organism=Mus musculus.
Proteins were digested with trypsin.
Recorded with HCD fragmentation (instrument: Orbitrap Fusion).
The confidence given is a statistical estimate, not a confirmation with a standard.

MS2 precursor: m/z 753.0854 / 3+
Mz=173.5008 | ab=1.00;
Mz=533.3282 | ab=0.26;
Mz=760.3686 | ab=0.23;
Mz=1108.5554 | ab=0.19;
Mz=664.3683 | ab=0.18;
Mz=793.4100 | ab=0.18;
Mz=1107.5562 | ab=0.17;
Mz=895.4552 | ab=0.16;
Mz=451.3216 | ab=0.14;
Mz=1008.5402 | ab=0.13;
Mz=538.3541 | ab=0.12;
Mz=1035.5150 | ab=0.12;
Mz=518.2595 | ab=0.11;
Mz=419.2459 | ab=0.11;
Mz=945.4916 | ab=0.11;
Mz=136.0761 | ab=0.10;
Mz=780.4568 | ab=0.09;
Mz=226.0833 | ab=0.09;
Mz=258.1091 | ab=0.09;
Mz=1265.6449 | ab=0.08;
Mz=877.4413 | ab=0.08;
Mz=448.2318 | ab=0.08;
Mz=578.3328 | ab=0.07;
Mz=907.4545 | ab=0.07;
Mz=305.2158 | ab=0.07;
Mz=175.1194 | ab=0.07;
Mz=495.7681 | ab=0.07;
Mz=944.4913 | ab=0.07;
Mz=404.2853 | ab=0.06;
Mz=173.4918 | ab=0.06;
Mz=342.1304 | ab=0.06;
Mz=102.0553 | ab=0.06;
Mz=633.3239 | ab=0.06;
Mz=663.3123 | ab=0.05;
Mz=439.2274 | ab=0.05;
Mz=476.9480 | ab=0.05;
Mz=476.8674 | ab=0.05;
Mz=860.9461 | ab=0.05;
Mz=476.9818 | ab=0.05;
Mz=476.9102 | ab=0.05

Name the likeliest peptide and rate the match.
[+304.2071]-C[+57.0215]ITDTLQELVNQSK[+304.2071]
P(correct): 0.99

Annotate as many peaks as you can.
102.0553 imm. E | 305.2158 cleaved tag | 451.3216 y1 | 538.3541 y2 | 578.3328 b2 | 780.4568 y4 | 877.4413 b5-H2O | 895.4552 b5 | 1008.5402 b6 | 1265.6449 b8
Another precursor seems to contribute: [+304.2071]-VEMENQIYAIPEDIMR/3 at m/z 752.39, with 175.1194 y1 | 419.2459 y3 | 533.3282 b2 | 663.3123 y5 | 664.3683 b3 | 760.3686 y6 | 793.4100 b4 | 907.4545 b5 | 944.4913 y8 | 1035.5150 b6 | 1107.5562 y9